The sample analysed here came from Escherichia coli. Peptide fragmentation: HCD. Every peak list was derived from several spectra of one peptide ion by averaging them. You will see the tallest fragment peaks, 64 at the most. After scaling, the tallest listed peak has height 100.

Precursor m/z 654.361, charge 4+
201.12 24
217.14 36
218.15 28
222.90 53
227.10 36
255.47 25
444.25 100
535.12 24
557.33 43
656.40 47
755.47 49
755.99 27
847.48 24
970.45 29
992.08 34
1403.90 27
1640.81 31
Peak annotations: 201.12: y2-17, 218.15: y2, 227.10: int. PE, 444.25: y4, 557.33: y5, 656.40: y6, 755.47: y7
Putative peptide: LGQEQHYLGPLNGPELLVVLPEAK
Confidence: tentative, 60%